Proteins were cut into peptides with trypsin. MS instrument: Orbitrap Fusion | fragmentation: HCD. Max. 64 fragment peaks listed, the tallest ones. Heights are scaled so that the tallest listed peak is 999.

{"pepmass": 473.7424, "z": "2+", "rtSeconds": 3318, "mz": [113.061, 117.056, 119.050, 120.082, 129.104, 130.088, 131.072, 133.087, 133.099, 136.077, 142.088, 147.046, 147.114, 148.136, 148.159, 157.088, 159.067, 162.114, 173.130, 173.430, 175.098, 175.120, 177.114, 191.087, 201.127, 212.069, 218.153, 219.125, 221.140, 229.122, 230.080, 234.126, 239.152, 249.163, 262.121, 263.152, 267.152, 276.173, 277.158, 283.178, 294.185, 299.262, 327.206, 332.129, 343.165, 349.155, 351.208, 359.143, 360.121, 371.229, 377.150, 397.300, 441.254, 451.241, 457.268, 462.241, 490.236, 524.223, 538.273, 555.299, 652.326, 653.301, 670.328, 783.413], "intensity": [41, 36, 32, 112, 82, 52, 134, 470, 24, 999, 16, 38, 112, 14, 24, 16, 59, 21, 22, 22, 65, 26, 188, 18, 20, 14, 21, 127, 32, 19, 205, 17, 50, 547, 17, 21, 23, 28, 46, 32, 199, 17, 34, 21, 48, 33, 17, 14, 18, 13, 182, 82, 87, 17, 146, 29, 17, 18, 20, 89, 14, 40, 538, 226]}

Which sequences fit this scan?
YIDNFFK (high, 99%)

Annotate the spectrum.
147.114 [y1+], 294.185 [y2+], 441.254 [y3+], 555.299 [y4+], 670.328 [y5+], 783.413 [y6+], 277.158 [b2+], 653.301 [b5+], 129.104 [y1-H2O+], 130.088 [y1-NH3+], 276.173 [y2-H2O+], 538.273 [y4-NH3+], 249.163 [a2+], 201.127 [internal ID-CO], 229.122 [internal ID], 230.080 [internal DN], 234.126 [internal NF-CO], 262.121 [internal NF], 343.165 [internal IDN], 377.150 [internal DNF], 490.236 [internal IDNF], 524.223 [internal DNFF], 120.082 [imm(F)], 136.077 [imm(Y)]

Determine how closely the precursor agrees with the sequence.
By calculation the m/z is 473.7371, which means an error of +11.2 ppm.